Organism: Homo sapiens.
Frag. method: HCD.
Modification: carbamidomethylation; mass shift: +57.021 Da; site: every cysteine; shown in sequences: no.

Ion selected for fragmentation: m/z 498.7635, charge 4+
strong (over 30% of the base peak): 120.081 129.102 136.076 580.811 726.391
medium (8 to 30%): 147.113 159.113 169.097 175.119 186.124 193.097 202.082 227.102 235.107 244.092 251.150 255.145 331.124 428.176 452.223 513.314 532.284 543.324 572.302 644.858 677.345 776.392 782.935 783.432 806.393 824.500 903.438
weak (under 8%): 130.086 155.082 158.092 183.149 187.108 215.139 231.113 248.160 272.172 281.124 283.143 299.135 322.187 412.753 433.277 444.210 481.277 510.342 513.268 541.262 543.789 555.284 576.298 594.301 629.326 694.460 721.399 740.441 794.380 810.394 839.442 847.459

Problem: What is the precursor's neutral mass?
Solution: Taking the proton mass 1.00728 off the m/z and then multiplying by 4 gives 1991.025 Da.

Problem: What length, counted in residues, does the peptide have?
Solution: 17 residues long.

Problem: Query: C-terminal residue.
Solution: R, that is, arginine.

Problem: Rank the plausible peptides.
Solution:
- PSNELYKPLRAEGTNFR, probability 99%

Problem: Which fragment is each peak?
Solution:
y1+ +R 175.12
y2+ +F 322.19
y5+ +GTN 594.30
y7+ +AE 794.38
y9++ +LR 532.28
y10++ +P 580.81
y11++ +K 644.86
y12++ +Y 726.39
y13++ +L 782.94
y14++ +E 847.46
b3+ +PSN 299.14
b4+ +E 428.18
b5+ +L 541.26
y1-NH3+ 158.09
y10-NH3++ 572.30
b3-H2O+ 281.12
b9-NH3++ 513.27
int SN 202.08
int NE 244.09
int SNE 331.12
int SNEL 444.21
imm. F 120.08
imm. Y 136.08
y13++ 13C 783.43

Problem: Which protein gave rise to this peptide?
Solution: Programmed cell death 6-interacting protein (PDCD6IP, Q8WUM4), residues 480 to 496.

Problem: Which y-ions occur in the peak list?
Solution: y1, y2, y5, y7, y9, y10, y11, y12, y13 and y14.

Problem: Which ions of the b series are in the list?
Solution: b3, b4 and b5.